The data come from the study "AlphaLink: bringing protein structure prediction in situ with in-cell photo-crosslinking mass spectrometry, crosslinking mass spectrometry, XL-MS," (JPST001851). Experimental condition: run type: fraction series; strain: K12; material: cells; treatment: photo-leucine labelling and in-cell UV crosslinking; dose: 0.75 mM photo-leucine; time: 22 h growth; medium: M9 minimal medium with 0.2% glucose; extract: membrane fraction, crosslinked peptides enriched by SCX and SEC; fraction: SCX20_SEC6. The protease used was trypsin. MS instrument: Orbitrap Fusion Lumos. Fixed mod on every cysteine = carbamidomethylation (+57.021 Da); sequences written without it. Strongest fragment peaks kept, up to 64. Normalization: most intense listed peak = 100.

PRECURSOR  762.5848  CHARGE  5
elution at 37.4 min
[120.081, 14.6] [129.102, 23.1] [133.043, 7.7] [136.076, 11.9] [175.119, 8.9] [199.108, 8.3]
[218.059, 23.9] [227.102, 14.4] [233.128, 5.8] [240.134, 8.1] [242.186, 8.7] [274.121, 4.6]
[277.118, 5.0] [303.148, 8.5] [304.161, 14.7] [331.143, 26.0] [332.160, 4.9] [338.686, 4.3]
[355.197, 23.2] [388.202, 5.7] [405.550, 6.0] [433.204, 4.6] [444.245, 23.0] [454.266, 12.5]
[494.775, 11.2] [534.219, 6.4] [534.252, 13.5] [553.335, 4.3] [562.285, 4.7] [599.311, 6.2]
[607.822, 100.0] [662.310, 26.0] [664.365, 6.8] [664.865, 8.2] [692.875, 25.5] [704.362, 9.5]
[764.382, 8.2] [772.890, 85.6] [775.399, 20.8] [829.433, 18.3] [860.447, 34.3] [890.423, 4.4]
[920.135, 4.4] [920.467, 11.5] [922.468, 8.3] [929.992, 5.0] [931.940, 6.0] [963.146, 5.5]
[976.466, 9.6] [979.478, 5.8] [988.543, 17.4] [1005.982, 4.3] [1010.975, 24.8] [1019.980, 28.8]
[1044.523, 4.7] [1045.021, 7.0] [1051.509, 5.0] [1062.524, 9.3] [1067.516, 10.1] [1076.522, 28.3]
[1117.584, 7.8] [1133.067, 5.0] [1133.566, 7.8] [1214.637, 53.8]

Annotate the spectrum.
120.081 Imm-F; 133.043 Imm-C(cam); 136.076 Imm-Y; 175.119 y1; 199.108 int(PE-CO); 218.059 int(CG); 227.102 int(PE); 242.186 b2; 274.121 int(IC); 277.118 int(FE); 304.161 y2; 331.143 int(ICG); 332.160 int(PYA); 355.197 int(PEK); 388.202 b7^2; 405.550 y10^3; 433.204 y3; 444.245 b4; 454.266 int(PEKV); 494.775 y8^2; 534.252 y4; 553.335 int(PEKVV); 599.311 y10-NH3^2; 607.822 y10^2; 662.310 y5; 664.365 y11^2; 664.865 y11^2 13C; 692.875 y12^2; 704.362 b6; 764.382 y13-NH3^2; 772.890 y13^2; 775.399 b7; 829.433 y14^2; 860.447 y7; 890.423 b15^2; 920.135 y24^3; 920.467 y24^3 13C; 922.468 b8; 931.940 b16-H2O^2; 963.146 y25^3; 976.466 b17^2; 988.543 y8; 1010.975 b18-H2O^2; 1019.980 b18^2; 1051.509 b9; 1067.516 b19-H2O^2; 1076.522 b19^2; 1117.584 y9; 1133.067 b20^2; 1133.566 b20^2 13C; 1214.637 y10

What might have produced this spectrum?
LKSDPYAFEAQM(ox)RPETASLICGLPEKVVQTEER
Match confidence: 99%